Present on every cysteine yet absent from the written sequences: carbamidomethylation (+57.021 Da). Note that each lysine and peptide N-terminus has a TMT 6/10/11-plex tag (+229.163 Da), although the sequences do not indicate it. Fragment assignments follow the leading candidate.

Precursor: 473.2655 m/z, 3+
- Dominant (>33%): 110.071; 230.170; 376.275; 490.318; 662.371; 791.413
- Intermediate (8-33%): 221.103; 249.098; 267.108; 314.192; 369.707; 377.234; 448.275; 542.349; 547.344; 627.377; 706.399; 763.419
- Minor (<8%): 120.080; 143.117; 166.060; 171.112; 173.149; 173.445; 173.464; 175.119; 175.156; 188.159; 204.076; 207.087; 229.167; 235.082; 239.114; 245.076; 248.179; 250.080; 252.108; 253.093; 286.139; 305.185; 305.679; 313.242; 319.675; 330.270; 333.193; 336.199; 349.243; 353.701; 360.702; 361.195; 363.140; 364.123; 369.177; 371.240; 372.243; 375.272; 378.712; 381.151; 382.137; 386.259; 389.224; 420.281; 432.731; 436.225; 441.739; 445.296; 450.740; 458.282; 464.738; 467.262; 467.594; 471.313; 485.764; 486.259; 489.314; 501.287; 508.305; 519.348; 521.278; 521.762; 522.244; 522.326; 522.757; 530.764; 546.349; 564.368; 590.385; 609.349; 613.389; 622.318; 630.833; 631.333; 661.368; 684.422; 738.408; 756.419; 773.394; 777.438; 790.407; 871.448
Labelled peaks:
mz,ion
376.275,y1 +K
490.318,y2 +N
627.377,y3 +H
314.192,y3^2
756.419,y4 +E
378.712,y4^2
871.448,y5 +D
436.225,y5^2
485.764,y6^2 +V
521.278,y7^2 +A
377.234,b1 +F
448.275,b2 +A
547.344,b3 +V
662.371,b4 +D
791.413,b5 +E
464.738,b6^2 +H
521.762,b7^2 +N
305.679,y3-NH3^2
738.408,y4-H2O
369.707,y4-H2O^2
349.243,a1
420.281,a2
519.348,a3
763.419,a5
467.262,precursor-H2O^3
467.594,precursor-NH3^3
143.117,int. AV-CO
171.112,int. AV
239.114,int. EH-CO
245.076,int. DE
249.098,int. EH-H2O
252.108,int. HN
267.108,int. EH
286.139,int. AVD
363.140,int. EHN-H2O
364.123,int. DEH-H2O
381.151,int. EHN
382.137,int. DEH
110.071,imm. H
120.080,imm. F
230.170,intact tag
Best hit: FAVDEHNK (99%)
Mods: only the fixed ones; Chemical formula: C58[13C]8H102N14[15N]2O18; Mass error: -1.4 ppm; Bond coverage: 7 of 7; Residues the ladder does not order: none

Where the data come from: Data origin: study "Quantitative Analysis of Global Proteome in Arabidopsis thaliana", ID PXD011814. Sample: Arabidopsis thaliana. Enzyme: trypsin. Spectra from Q Exactive, fragmentation method HCD.